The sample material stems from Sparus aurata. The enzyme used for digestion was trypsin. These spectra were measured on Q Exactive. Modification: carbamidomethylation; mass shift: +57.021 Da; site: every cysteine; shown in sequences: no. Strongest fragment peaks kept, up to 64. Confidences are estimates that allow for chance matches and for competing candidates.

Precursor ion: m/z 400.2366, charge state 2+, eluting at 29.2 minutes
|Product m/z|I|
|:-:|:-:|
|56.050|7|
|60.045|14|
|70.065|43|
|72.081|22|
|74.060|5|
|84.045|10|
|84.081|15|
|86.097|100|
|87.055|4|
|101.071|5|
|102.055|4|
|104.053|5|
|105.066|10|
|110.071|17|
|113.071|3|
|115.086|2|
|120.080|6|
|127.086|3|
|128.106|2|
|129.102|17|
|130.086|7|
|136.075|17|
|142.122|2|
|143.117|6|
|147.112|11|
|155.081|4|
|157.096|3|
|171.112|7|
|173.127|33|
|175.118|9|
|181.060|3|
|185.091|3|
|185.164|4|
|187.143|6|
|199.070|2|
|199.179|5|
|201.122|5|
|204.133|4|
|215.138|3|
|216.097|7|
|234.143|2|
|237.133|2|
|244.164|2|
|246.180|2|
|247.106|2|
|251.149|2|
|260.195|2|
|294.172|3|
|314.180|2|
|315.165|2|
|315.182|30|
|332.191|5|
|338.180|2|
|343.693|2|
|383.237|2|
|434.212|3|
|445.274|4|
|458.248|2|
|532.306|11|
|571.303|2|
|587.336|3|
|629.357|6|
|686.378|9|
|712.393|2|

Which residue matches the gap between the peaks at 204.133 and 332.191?
The gap comes to 128.058. The residue that fits is glutamine (Q), residue mass 128.059.

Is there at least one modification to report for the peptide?
The answer is no.

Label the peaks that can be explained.
147.112 is y1 +K, 204.133 is y2 +G, 332.191 is y3 +Q, 445.274 is y4 +L, 532.306 is y5 +S, 629.357 is y6 +P, 315.182 is y6^2, 686.378 is y7 +G, 343.693 is y7^2, 171.112 is b2 +LG, 129.102 is y1-H2O, 130.086 is y1-NH3, 314.180 is y3-H2O, 315.165 is y3-NH3, 143.117 is a2, 127.086 is internal-GP-CO, 155.081 is internal-GP, 157.096 is internal-PS-CO, 173.127 is internal-SL-CO, 185.091 is internal-PS, 201.122 is internal-SL, 60.045 is imm(S), 70.065 is imm(P), 84.045 is imm(Q-NH3), 84.081 is imm(K-NH3), 86.097 is imm(L/I), 101.071 is imm(Q)

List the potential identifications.
- LGPSLQGK, 99%

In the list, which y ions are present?
y1, y2, y3, y4, y5, y6 and y7.

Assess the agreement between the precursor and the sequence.
The m/z should be 400.2373 in theory, so the error is -1.6 ppm.

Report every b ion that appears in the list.
b2.

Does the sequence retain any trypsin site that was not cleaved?
None present.